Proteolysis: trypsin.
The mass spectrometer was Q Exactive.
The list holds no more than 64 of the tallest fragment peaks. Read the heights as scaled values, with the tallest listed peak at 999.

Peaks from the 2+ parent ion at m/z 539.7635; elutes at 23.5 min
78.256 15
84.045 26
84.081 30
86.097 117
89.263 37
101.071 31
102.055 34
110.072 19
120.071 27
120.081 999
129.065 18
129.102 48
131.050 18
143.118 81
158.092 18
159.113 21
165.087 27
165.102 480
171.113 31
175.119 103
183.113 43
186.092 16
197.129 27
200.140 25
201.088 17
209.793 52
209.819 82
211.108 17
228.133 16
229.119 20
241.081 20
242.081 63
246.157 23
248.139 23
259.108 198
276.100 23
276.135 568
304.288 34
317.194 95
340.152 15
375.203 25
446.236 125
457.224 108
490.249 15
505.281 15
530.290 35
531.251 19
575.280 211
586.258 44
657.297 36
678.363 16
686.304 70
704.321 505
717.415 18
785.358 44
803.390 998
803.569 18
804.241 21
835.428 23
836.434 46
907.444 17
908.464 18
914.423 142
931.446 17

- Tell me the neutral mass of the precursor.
  Using (m/z − 1.00728) × 2, the mass is 1077.512 Da.

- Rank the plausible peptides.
  FQVEEEAAR
Confidence in the match: 0.99

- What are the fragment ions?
  y1	175.119
y2	246.157
y3	317.194
y4	446.236
y5	575.280
y6	704.321
y7	803.390
y8	931.446
b2	276.135
b3	375.203
y1-NH3	158.092
y6-H2O	686.304
y8-NH3	914.423
y8-H2O 2+	457.224
b2-NH3	259.108
a2	248.139
precursor-NH3 2+	531.251
int. QV-CO	200.140
int. EA	201.088
int. VE-H2O	211.108
int. QV	228.133
int. VE	229.119
Imm-E-H2O	84.045
Imm-Q	101.071
Imm-E	102.055
Imm-F	120.081

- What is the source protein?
  Nuclease and tudor domain-containing protein (TGGT1_238050, S7URW3), residues 986 to 994.

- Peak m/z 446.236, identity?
  m/z 446.236 represents y4, namely the last 4 residues (EAAR), charge 1+.

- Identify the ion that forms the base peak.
  It is Imm-F at m/z 120.081: the immonium ion of phenylalanine.

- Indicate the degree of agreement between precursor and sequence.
  Using the theoretical m/z of 539.7618, one obtains an error of +3.1 ppm.